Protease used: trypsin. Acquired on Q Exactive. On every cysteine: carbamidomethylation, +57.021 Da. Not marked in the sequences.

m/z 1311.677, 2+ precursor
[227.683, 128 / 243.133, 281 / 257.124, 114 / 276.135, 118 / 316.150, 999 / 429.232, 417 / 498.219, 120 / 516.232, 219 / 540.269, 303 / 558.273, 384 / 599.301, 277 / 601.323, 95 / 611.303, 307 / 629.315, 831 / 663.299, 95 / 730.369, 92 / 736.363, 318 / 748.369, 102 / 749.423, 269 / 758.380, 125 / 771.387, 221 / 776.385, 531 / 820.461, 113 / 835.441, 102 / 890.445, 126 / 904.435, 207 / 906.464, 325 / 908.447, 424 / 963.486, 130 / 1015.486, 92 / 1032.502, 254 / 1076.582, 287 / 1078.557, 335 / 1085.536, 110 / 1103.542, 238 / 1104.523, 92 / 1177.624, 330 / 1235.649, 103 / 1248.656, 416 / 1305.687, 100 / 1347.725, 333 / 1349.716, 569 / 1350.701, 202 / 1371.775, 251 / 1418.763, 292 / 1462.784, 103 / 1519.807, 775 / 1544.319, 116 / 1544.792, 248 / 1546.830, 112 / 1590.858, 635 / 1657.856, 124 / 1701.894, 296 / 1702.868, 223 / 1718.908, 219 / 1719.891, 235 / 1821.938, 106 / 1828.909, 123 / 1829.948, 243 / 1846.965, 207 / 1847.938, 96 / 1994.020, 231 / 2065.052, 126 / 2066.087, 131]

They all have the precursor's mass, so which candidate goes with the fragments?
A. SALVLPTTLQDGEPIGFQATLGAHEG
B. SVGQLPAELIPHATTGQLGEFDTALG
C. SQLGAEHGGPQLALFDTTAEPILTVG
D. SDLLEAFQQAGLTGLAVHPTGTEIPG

The answer is D, SDLLEAFQQAGLTGLAVHPTGTEIPG. Matched ions (b and y): 0 for A, 0 for B, 0 for C and 21 for D.

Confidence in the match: 0.99
Labelled peaks: 316.150 (b3), 629.315 (b6), 1519.807 (y16), 1590.858 (y17), 1349.716 (y14), 776.385 (b7), 908.447 (y9), 429.232 (b4), 1248.656 (y13), 558.273 (b5), 1078.557 (y11), 611.303 (b6-H2O), 540.269 (b5-H2O), 1701.894 (y18-NH3), 243.133 (int LE), 599.301 (int PTGTEI), 1032.502 (b9), 1544.792 (b15), 1829.948 (y19-NH3), 1103.542 (b10), 1994.020 (y20), 771.387 (y8), 1718.908 (y18), 904.435 (b8), 1846.965 (y19), 890.445 (y9-H2O), 2065.052 (y21), 758.380 (b7-H2O), 276.135 (int FQ), 257.124 (int QQ), 1085.536 (b10-H2O), 1462.784 (y15), 601.323 (a6), 1015.486 (b9-NH3)